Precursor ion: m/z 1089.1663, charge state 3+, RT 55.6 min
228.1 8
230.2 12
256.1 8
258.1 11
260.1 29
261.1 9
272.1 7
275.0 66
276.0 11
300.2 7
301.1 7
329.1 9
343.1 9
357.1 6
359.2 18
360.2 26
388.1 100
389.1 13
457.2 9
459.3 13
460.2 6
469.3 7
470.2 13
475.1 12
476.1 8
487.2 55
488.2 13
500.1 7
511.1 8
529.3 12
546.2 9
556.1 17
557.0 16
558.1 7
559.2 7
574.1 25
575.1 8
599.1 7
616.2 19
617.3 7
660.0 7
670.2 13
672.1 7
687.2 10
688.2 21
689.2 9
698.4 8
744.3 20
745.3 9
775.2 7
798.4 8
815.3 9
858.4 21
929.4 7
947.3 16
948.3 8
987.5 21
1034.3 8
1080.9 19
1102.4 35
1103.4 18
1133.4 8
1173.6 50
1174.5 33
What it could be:
* C(cam)NIVSPGSTETDMQWSLWADENGAEQVIK, very strong
Formula: C139H213N37O50S2 | Theoretical neutral mass: 3264.4703 Da | Share of listed intensity explained: 63% | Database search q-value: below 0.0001 | Protein match: 2,3-dihydro-2,3-dihydroxybenzoate dehydrogenase (dhbA, P39071) | Residues: 182-210 | Species: Bacillus subtilis
Ion assignments:
228.1 8 none
230.2 12 none
256.1 8 none
258.1 11 b2-NH3
260.1 29 y2
261.1 9 none
272.1 7 none
275.0 66 b2
276.0 11 none
300.2 7 none
301.1 7 none
329.1 9 none
343.1 9 none
357.1 6 none
359.2 18 y3
360.2 26 a3
388.1 100 b3
389.1 13 b3 iso1
457.2 9 none
459.3 13 none
460.2 6 none
469.3 7 none
470.2 13 b4-NH3 or y4-NH3
475.1 12 none
476.1 8 none
487.2 55 b4 or y4
488.2 13 none
500.1 7 none
511.1 8 none
529.3 12 none
546.2 9 a5
556.1 17 b5-H2O
557.0 16 none
558.1 7 none
559.2 7 none
574.1 25 b5
575.1 8 b5 iso1
599.1 7 none
616.2 19 y5
617.3 7 y5 iso1
660.0 7 none
670.2 13 none
672.1 7 none
687.2 10 y6
688.2 21 none
689.2 9 none
698.4 8 none
744.3 20 y7
745.3 9 y7 iso1
775.2 7 none
798.4 8 none
815.3 9 b8
858.4 21 y8
929.4 7 none
947.3 16 none
948.3 8 none
987.5 21 y9
1034.3 8 none
1080.9 19 none
1102.4 35 y10
1103.4 18 y10 iso1
1133.4 8 none
1173.6 50 y11
1174.5 33 y11 iso1

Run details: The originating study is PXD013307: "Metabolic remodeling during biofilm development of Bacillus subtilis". The origin of the sample is Bacillus subtilis subsp. subtilis NCIB 3610 = ATCC 6051 = DSM 10. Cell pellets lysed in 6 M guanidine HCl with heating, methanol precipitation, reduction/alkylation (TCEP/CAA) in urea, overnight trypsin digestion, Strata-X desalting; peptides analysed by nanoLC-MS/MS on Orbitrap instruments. Conditions of this sample: strain: NCIB 3610; material: pellicle biofilm cells; time: 32 h. The digestion used trypsin. Precursors were fragmented using HCD. Low-resolution MS/MS; allow 0.5 m/z on fragment masses.